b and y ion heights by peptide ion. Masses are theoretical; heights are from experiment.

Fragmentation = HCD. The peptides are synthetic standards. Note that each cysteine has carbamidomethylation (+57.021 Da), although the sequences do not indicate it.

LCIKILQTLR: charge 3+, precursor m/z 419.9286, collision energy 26
175.119 8% y1 | 274.122 21% b2 | 288.203 7% y2 |
387.206 2% b3 | 389.251 20% y3 | 436.290 21% y7^2 |
492.832 40% y8^2 | 515.301 8% b4 | 517.309 20% y4 |
572.847 100% y9^2 | 628.385 11% b5 | 630.393 27% y5 |
741.469 2% b6 | 743.477 33% y6 | 871.572 14% y7

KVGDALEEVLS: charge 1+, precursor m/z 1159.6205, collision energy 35
219.134 4% y2 | 228.171 7% b2 | 285.192 9% b3 |
400.219 58% b4 | 471.256 45% b5 | 576.288 2% y5 |
584.340 65% b6 | 713.383 63% b7 | 842.425 96% b8 |
941.494 100% b9 | 1054.578 49% b10

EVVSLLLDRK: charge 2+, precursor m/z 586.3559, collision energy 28
147.113 5% y1 | 229.118 83% b2 | 303.214 33% y2 |
322.708 1% y5^2 | 328.187 18% b3 | 379.250 7% y6^2 |
415.219 11% b4 | 418.241 21% y3 | 422.766 28% y7^2 |
472.300 78% y8^2 | 513.303 2% b9^2 | 521.835 13% y9^2 |
528.303 7% b5 | 531.325 55% y4 | 641.387 6% b6 |
644.409 81% y5 | 754.471 1% b7 | 757.493 32% y6 |
844.525 100% y7 | 869.498 2% b8 | 943.594 62% y8 |
1025.599 5% b9